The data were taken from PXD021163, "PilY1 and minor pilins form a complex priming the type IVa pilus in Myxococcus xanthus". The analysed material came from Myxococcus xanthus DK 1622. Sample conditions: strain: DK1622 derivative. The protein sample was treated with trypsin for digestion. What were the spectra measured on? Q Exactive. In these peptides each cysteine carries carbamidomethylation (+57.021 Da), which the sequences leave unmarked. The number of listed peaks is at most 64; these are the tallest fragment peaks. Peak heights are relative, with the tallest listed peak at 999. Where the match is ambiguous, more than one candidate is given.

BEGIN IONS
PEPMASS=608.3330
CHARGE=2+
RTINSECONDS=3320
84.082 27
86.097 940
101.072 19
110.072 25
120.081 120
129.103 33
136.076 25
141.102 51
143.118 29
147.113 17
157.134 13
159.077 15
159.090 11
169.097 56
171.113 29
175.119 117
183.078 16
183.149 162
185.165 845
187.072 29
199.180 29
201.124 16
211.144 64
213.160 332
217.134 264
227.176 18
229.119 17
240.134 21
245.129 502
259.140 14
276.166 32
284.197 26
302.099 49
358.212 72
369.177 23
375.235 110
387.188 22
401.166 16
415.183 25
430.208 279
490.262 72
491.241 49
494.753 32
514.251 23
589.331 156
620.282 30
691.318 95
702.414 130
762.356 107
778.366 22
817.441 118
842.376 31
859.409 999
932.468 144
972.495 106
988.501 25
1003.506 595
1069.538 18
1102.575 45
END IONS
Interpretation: LVADDIVDVTR, probability 99%
Mods: none
Mass error: +0.6 ppm
Explained intensity: 55%
Bond coverage: 10 of 10
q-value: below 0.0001
Protein match: HPr kinase/phosphorylase (hprK, Q1CY36)
Protein positions: 178-188
Organism: Myxococcus xanthus
Observed mass: 1214.651 Da
Stretches of unproven order: none
Peak annotations:
immonium L/I	86.10
internal-VA-CO	143.12
internal-AD-CO	159.08
internal-VA	171.11
y1	175.12
a2	185.17
internal-AD	187.07
internal-VT	201.12
b2	213.16
internal-DI	229.12
y2-NH3	259.14
y2	276.17
b3	284.20
internal-ADD	302.10
y3-NH3	358.21
y3	375.24
internal-VADD	401.17
internal-ADDI	415.18
y4	490.26
b5	514.25
y5	589.33
y6	702.41
y7	817.44
y8	932.47
y9	1003.51
y10	1102.58